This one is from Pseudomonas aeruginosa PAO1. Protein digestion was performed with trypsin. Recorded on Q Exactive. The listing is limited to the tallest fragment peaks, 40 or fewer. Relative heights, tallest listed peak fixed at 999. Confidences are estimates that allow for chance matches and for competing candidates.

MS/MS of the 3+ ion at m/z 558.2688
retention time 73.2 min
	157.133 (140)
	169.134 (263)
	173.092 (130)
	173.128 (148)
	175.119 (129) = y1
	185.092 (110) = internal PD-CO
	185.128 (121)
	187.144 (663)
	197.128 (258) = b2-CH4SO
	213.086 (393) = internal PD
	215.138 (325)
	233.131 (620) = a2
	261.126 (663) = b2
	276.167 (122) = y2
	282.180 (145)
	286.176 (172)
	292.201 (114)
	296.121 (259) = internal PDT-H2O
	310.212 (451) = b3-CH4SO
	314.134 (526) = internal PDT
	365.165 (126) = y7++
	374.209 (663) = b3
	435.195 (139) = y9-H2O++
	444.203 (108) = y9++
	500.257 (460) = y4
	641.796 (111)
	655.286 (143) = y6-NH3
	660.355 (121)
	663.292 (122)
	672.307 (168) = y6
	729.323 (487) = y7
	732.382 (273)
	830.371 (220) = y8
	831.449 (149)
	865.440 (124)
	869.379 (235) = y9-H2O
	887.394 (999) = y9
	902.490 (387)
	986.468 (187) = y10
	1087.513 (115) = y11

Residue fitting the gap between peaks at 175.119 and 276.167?
It works out to 101.048, which fits threonine (T) (residue mass 101.048).

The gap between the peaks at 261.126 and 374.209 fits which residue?
Gap: 113.083 | Match: leucine or isoleucine (L/I) | Residue mass: 113.084

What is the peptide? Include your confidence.
M(ox)LLPDTVGTGGDSHTR - 99%

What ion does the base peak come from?
The m/z 887.394 peak is y9, meaning the last 9 residues (GTGGDSHTR), charge 1+.

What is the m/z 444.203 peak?
The ion at m/z 444.203 is y9++, corresponding to the last 9 residues (GTGGDSHTR), charge 2+.